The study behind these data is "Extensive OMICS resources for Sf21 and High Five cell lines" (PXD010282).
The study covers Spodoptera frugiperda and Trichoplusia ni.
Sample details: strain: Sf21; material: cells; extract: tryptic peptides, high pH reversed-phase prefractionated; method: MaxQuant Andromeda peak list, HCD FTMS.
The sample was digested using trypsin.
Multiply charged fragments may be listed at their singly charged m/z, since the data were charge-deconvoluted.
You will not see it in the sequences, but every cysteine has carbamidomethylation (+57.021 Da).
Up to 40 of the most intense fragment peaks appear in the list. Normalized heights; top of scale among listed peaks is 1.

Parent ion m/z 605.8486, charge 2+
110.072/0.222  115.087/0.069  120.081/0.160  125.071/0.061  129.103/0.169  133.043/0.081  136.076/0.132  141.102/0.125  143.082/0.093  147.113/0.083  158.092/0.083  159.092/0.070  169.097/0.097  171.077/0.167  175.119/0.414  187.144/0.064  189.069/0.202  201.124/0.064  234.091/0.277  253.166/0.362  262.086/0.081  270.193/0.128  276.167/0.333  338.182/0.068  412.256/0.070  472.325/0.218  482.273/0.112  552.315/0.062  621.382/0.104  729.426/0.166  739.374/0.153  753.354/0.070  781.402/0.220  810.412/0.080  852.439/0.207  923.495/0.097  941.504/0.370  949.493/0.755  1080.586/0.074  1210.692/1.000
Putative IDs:
- LRPDAADALLR	near certain, 99%
Mods: none | Chemical formula: C52H91N17O16 | Error: -0.3 ppm | Intensity explained: 44% | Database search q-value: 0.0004 | Measured neutral mass: 1209.683 Da
Identified fragments: 1210.692 precursor, 175.119 y1, 941.504 y9, 253.166 b2-NH3, 472.325 y4, 729.426 y7, 739.374 b7, 270.193 b2, 482.273 b4, 923.495 b9, 158.092 y1-NH3, 810.412 b8, 1080.586 y10-NH3